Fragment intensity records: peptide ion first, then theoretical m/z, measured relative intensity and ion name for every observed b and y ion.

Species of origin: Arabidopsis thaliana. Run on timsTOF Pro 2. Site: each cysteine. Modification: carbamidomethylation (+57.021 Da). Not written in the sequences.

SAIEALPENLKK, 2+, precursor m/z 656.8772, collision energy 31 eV
1. 1041.594	1.00 <y9>
2. 912.551	0.26 <y8>
3. 841.514	0.88 <y7>
4. 728.430	0.99 <y6>
5. 631.377	0.40 <y5>
6. 401.203	0.66 <b4>

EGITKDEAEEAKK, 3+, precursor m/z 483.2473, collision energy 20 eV
1. 1173.527	0.19 <b11>
2. 1102.490	0.12 <b10>
3. 919.437	0.26 <y8>
4. 844.405	0.15 <b8>
5. 773.368	0.21 <b7>
6. 675.367	0.15 <y6>
7. 659.846	0.20 <y12^2+>
8. 651.315	0.24 <b12^2+>
9. 631.335	0.26 <y11^2+>
10. 604.330	0.53 <y5>
11. 574.793	1.00 <y10^2+>
12. 475.287	0.24 <y4>
13. 346.245	0.31 <y3>

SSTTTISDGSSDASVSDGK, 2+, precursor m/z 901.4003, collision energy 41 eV
1. 1425.634	0.36 <y15>
2. 1324.586	0.40 <y14>
3. 1297.539	0.46 <b14>
4. 1211.502	1.00 <y13>
5. 1210.507	0.34 <b13>
6. 1139.470	0.37 <b12>
7. 1124.470	0.63 <y12>
8. 1009.443	0.47 <y11>
9. 952.422	0.44 <y10>
10. 937.411	0.64 <b10>
11. 865.390	0.38 <y9>
12. 793.357	0.73 <b8>
13. 778.358	0.37 <y8>
14. 678.330	0.31 <b7>
15. 663.331	0.42 <y7>
16. 592.294	0.28 <y6>
17. 591.298	0.38 <b6>
18. 505.262	0.50 <y5>
19. 478.214	0.42 <b5>
20. 406.193	0.53 <y4>
21. 377.167	0.23 <b4>
22. 319.161	0.65 <y3>

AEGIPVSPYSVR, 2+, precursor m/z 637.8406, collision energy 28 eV
1. 904.489	1.00 <y8>
2. 807.436	0.44 <y7>
3. 708.367	0.55 <y6>
4. 621.336	0.55 <y5>
5. 258.108	0.10 <b3>

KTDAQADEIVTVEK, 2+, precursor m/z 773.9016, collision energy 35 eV
1. 1418.701	0.62 <y13>
2. 1400.690	0.07 <b13>
3. 1202.626	0.44 <y11>
4. 1071.532	0.37 <b10>
5. 1003.531	0.43 <y9>
6. 972.463	0.46 <b9>
7. 932.494	0.51 <y8>
8. 859.379	0.62 <b8>
9. 817.467	0.43 <y7>
10. 730.337	0.45 <b7>
11. 688.424	1.00 <y6>
12. 615.310	0.76 <b6>
13. 575.340	0.87 <y5>
14. 476.271	0.43 <y4>
15. 416.214	0.26 <b4>
16. 375.224	0.97 <y3>
17. 345.177	0.49 <b3>

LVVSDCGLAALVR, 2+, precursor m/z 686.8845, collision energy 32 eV
1. 1259.678	0.97 <y12>
2. 1160.609	0.36 <y11>
3. 1061.541	0.54 <y10>
4. 974.509	0.80 <y9>
5. 859.482	0.41 <y8>
6. 731.339	0.69 <b7>
7. 699.451	0.93 <y7>
8. 387.271	1.00 <y3>

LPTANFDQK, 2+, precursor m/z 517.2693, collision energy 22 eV
1. 920.447	0.94 <y8>
2. 823.394	0.44 <y7>
3. 759.367	0.94 <b7>
4. 722.347	0.49 <y6>
5. 651.310	0.69 <y5>
6. 644.340	0.74 <b6>
7. 537.267	0.56 <y4>
8. 497.272	1.00 <b5>

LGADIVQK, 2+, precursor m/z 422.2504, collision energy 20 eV
1. 730.409	0.75 <y7>
2. 673.388	0.65 <y6>
3. 602.351	0.47 <y5>
4. 487.324	0.45 <y4>
5. 374.240	0.72 <y3>
6. 357.177	1.00 <b4>
7. 275.171	0.80 <y2>

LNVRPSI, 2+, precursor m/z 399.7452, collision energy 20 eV
1. 685.399	0.73 <y6>
2. 667.389	0.52 <b6>
3. 580.357	0.30 <b5>
4. 571.356	1.00 <y5>
5. 483.304	0.35 <b4>
6. 472.288	0.48 <y4>
7. 316.187	0.37 <y3>

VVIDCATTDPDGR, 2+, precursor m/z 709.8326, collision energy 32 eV
1. 1319.590	0.77 <y12>
2. 1220.521	0.50 <y11>
3. 1107.437	0.49 <y10>
4. 992.410	0.64 <y9>
5. 975.445	0.45 <b9>
6. 832.380	0.64 <y8>
7. 761.342	0.75 <y7>
8. 660.295	0.70 <y6>
9. 658.323	0.70 <b6>
10. 444.220	1.00 <y4>
11. 427.255	0.79 <b4>

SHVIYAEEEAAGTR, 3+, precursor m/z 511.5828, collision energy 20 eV
1. 1058.479	0.42 <b9>
2. 929.436	0.53 <b8>
3. 800.394	0.89 <b7>
4. 733.348	0.68 <y7>
5. 671.351	0.75 <b6>
6. 604.305	0.54 <y6>
7. 600.780	0.14 <b11^2+>
8. 600.314	0.47 <b5>
9. 565.262	0.76 <b10^2+>
10. 529.743	0.58 <b9^2+>
11. 475.262	0.88 <y5>
12. 437.251	0.64 <b4>
13. 404.225	0.65 <y4>
14. 367.177	1.00 <y7^2+>
15. 333.188	0.69 <y3>

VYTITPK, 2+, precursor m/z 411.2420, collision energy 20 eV
1. 722.408	0.48 <y6>
2. 578.318	0.19 <b5>
3. 559.345	1.00 <y5>
4. 458.297	0.17 <y4>
5. 364.187	0.34 <b3>
6. 345.213	0.36 <y3>
7. 244.166	0.19 <y2>

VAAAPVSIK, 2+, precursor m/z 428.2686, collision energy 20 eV
1. 756.461	1.00 <y8>
2. 685.424	0.75 <y7>
3. 614.387	0.36 <y6>
4. 543.350	0.75 <y5>
5. 347.229	0.50 <y3>

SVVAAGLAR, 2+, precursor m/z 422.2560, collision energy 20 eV
1. 756.473	0.09 <y8>
2. 657.404	1.00 <y7>
3. 558.336	0.18 <y6>
4. 487.299	0.28 <y5>
5. 416.262	0.36 <y4>
6. 286.176	0.17 <b3>
7. 246.156	0.35 <y2>